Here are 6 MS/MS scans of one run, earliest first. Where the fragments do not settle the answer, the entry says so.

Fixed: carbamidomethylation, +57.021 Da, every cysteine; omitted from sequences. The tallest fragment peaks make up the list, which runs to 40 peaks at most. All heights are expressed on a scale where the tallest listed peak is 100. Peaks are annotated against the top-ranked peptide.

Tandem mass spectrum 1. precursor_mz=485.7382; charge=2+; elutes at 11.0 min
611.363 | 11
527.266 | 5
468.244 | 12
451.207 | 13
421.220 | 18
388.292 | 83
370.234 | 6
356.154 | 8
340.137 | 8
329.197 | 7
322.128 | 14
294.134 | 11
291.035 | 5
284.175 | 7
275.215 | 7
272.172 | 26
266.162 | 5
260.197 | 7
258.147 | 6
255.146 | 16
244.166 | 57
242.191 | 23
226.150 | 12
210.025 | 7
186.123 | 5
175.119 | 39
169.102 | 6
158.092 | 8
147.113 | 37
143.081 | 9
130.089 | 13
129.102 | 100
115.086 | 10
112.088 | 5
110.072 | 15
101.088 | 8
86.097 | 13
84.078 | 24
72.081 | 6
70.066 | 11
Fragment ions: 175.119 -> y1, 527.266 -> y4, 143.081 -> b2, 158.092 -> y1-NH3, 115.086 -> a2, 186.123 -> a3, 110.072 -> imm. H, 112.088 -> imm. R-NH3
Ranking:
1. AAATEHSQR: highly likely
Calculated monoisotopic mass: 969.4628 Da; Bond coverage: 3 of 8

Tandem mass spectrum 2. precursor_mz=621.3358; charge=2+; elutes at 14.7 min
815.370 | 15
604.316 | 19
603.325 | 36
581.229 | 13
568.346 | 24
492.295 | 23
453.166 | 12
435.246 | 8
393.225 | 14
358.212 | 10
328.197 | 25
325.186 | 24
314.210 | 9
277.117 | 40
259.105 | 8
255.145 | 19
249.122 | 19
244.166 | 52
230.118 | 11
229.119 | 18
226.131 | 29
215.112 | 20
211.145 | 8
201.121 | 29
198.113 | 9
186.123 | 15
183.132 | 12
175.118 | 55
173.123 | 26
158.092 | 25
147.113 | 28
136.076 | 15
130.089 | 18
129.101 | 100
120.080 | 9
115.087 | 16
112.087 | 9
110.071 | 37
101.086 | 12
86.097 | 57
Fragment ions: 175.118 -> y1, 815.370 -> y8, 201.121 -> b2, 314.210 -> b3, 158.092 -> y1-NH3, 259.105 -> int. GNS, 86.097 -> imm. L/I, 110.071 -> imm. H, 112.087 -> imm. R-NH3
Ranking:
1. SILISAHGNSSR: about even

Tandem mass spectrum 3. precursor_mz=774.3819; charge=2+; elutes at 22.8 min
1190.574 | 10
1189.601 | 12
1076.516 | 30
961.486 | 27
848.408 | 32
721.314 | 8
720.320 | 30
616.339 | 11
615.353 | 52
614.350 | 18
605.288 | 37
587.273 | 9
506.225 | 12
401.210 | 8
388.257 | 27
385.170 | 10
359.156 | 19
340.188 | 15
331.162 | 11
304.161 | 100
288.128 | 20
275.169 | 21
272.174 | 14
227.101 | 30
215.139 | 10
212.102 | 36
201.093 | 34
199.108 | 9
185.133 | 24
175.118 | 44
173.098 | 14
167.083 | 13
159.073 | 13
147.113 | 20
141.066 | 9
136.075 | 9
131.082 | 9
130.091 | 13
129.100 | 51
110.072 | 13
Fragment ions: 175.118 -> y1, 304.161 -> y2, 506.225 -> y4, 605.288 -> y5, 720.320 -> y6, 848.408 -> y7, 961.486 -> y8, 1076.516 -> y9, 1189.601 -> y10, 359.156 -> b4, 587.273 -> b6, 141.066 -> b2-H2O, 212.102 -> b3-H2O, 131.082 -> a2, 331.162 -> a4
Ranking:
1. ASAELDIKDVSDER: almost certain
Calculated monoisotopic mass: 1546.7475 Da; Bond coverage: 9 of 13

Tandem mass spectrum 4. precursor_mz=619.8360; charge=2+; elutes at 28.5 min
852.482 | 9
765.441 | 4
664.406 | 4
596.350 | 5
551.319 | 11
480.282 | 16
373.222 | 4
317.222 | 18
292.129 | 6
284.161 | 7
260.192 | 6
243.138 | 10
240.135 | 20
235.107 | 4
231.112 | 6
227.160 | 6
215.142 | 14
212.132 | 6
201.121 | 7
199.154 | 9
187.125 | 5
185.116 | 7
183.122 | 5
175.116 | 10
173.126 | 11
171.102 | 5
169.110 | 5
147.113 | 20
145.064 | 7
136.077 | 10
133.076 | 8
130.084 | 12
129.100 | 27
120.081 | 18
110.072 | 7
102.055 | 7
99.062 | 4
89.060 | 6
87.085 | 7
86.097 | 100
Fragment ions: 147.113 -> y1, 317.222 -> y3, 480.282 -> y4, 551.319 -> y5, 664.406 -> y6, 765.441 -> y7, 852.482 -> y8, 145.064 -> b2, 240.135 -> b3-H2O, 235.107 -> int. AY, 292.129 -> int. AYG, 86.097 -> imm. L/I, 102.055 -> imm. E, 136.077 -> imm. Y
Ranking:
1. GSLESTLAYGLK: almost certain
Calculated monoisotopic mass: 1237.6554 Da; Bond coverage: 8 of 11

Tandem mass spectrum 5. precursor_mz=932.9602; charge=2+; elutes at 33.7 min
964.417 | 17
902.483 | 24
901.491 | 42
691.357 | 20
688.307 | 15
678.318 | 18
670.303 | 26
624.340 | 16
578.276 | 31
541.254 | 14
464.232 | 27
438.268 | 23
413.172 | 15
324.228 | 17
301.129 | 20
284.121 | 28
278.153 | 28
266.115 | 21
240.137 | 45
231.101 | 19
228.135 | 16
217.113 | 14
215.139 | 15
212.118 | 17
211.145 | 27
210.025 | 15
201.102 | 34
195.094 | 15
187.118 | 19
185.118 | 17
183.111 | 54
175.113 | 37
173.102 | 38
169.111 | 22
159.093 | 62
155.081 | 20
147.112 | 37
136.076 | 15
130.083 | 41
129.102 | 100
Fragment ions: 147.112 -> y1, 278.153 -> y2, 464.232 -> y3, 578.276 -> y4, 691.357 -> y5, 901.491 -> y7, 688.307 -> b6, 964.417 -> b8, 129.102 -> y1-H2O, 284.121 -> b3-H2O, 413.172 -> b4-H2O, 541.254 -> b5-H2O, 670.303 -> b6-H2O, 324.228 -> int. PLL, 438.268 -> int. PLLN, 159.093 -> imm. W
Ranking:
1. EATEKEFEPLLNWMK: almost certain
Calculated monoisotopic mass: 1863.9077 Da; Bond coverage: 7 of 14

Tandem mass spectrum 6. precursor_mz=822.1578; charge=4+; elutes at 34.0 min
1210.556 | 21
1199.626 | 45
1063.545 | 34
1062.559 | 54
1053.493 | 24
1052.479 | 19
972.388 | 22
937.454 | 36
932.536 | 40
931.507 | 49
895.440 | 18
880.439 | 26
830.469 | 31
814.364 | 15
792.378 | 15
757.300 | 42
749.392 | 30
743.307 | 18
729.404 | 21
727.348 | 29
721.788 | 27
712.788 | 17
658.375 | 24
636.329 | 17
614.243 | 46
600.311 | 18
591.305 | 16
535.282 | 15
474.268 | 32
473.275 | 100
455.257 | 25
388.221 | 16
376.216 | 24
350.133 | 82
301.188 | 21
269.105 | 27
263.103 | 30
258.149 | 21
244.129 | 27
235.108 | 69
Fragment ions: 376.216 -> y3, 473.275 -> y4, 301.188 -> y5++, 658.375 -> y6, 830.469 -> y8, 931.507 -> y9, 1062.559 -> y10, 1199.626 -> y11, 600.311 -> y11++, 235.108 -> b2, 350.133 -> b3, 258.149 -> y2-NH3, 455.257 -> y4-H2O, 591.305 -> y11-H2O++, 263.103 -> int. FD, 269.105 -> int. HM
Ranking:
1. SFDANSDGTLDFKEYVIALHMTTAGKPTQK: highly likely
Calculated monoisotopic mass: 3284.6023 Da; Bond coverage: 10 of 29

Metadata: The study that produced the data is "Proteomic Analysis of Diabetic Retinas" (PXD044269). Organism of origin: Mus musculus. The study asks how diabetes changes the retinal proteome and O-glycoproteome in mice. Retinas from streptozotocin-induced diabetic and vehicle-treated control mice were taken 12 weeks after injection and analysed by global GeLC-MS/MS proteomics, with a separate O-glycan enriched workflow. Sample details: strain: C57BL/6J; material: retina; extract: global proteome (no glycan enrichment). Proteolysis: trypsin. The spectra were recorded on LTQ Orbitrap Velos.